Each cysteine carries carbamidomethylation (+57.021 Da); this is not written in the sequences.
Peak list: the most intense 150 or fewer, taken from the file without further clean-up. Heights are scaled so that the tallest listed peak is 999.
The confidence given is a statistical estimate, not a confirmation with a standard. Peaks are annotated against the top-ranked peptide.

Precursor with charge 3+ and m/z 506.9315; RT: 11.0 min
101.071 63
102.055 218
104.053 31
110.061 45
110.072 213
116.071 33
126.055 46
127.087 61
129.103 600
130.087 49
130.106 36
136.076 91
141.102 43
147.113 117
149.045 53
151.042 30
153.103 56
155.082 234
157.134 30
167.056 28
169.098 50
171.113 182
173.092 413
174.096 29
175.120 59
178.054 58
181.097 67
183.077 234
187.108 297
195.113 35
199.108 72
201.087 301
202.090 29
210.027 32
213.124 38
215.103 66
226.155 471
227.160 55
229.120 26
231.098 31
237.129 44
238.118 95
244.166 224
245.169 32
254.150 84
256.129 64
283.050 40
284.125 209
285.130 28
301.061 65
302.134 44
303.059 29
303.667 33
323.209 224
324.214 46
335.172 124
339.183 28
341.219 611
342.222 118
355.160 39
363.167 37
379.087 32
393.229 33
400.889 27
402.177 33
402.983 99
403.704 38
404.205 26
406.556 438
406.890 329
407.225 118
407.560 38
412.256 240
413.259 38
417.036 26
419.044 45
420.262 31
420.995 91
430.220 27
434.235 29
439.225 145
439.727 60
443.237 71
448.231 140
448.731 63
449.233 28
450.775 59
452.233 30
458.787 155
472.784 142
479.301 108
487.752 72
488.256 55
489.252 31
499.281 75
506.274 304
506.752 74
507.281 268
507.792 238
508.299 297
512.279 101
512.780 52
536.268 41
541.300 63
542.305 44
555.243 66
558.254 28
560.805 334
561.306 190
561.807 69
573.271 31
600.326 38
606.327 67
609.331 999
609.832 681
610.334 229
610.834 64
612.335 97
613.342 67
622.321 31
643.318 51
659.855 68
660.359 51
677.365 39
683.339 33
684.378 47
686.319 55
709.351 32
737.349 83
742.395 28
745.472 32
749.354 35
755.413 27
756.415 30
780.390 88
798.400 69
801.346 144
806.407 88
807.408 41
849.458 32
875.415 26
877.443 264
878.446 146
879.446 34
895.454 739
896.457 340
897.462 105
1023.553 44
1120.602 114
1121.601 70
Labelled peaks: 147.113 y1, 244.166 y2, 341.219 y3, 171.113 y3^2, 412.256 y4, 541.300 y5, 612.335 y6, 798.400 y8, 895.454 y9, 448.231 y9^2, 1023.553 y10, 512.279 y10^2, 1120.602 y11, 560.805 y11^2, 609.331 y12^2, 406.556 y12^3, 659.855 y13^2, 201.087 b2, 302.134 b3, 129.103 y1-H2O, 130.087 y1-NH3, 226.155 y2-H2O, 323.209 y3-H2O, 780.390 y8-H2O, 877.443 y9-H2O, 439.225 y9-H2O^2, 600.326 y12-H2O^2, 183.077 b2-H2O, 284.125 b3-H2O, 606.327 b6-H2O, 303.667 b6-H2O^2, 102.055 a1, 173.092 a2, 127.087 int. PG-CO, 141.102 int. AP-CO, 155.082 int. PG, 169.098 int. AP, 181.097 int. TP-H2O, 195.113 int. PP, 199.108 int. TP, 355.160 int. PGEA, 420.262 int. PPKP, 555.243 int. PGEAEA, 130.106 y1-H2O isotope, 174.096 a2 isotope, 202.090 b2 isotope, 227.160 y2-H2O isotope, 245.169 y2 isotope, 285.130 b3-H2O isotope, 324.214 y3-H2O isotope, 342.222 y3 isotope, 406.890 y12^3 isotope, 407.225 y12^3 2nd isotope, 407.560 y12^3 3rd isotope, 413.259 y4 isotope, 439.727 y9-H2O^2 isotope, 448.731 y9^2 isotope, 449.233 y9^2 2nd isotope, 512.780 y10^2 isotope, 542.305 y5 isotope, 561.306 y11^2 isotope, 561.807 y11^2 2nd isotope, 609.832 y12^2 isotope, 610.334 y12^2 2nd isotope, 610.834 y12^2 3rd isotope, 613.342 y6 isotope, 660.359 y13^2 isotope, 878.446 y9-H2O isotope, 879.446 y9-H2O 2nd isotope, 896.457 y9 isotope, 897.462 y9 2nd isotope, 1121.601 y11 isotope
Best candidate: EATPPKPGEAEAPPK (high, 99%)
Chemical formula: C67H107N17O23; Theoretical neutral mass: 1517.7726 Da; Error: +0.1 ppm; Bonds covered: 12 of 14; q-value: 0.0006; Protein match: BAG family molecular chaperone regulator 3 (BAG3, O95817); Location: 404-418; Residues the ladder does not order: E1-A2, G8-E9

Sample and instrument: Sample source (organism): Homo sapiens. The sample: strain: HEK293; material: cells; genotype: BAG3-FLAG + CaMKIIβ(D-S)-Myc overexpression; extract: anti-FLAG immunoprecipitate, BAG3 gel band, trypsin digest. The protein sample was treated with trypsin for digestion. The instrument was Q Exactive, and the fragmentation method was HCD.